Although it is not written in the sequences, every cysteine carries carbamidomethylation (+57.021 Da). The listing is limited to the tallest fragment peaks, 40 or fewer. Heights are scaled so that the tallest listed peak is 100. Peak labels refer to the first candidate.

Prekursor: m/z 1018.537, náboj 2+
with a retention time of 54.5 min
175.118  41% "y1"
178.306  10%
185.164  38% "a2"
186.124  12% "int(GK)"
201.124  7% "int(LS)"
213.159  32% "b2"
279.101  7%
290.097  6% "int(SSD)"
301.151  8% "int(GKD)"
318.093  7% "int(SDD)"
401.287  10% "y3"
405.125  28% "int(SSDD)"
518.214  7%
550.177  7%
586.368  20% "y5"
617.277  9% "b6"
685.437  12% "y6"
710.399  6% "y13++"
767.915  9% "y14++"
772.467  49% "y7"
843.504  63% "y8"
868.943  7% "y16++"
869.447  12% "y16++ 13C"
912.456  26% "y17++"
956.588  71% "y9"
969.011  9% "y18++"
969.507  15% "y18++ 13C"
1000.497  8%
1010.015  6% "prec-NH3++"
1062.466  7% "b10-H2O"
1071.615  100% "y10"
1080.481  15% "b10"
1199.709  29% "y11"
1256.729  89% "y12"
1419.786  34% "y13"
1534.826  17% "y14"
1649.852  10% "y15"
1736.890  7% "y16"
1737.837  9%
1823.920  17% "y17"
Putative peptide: VLSSDDYGKDLASVNALLR [confident]
PTMs: none; Intensity explained: 95%; Observed mass: 2035.059 Da

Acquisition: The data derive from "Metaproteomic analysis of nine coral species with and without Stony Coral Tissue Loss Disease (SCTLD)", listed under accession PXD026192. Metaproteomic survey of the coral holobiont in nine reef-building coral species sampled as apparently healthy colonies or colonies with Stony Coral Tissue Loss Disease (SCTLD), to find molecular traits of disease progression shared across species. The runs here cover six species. Conditions of this sample: organism: Meandrina meandrites; material: coral nubbin (tissue with skeleton). The peptides result from digestion with trypsin. The peptides were measured on Orbitrap Fusion Lumos.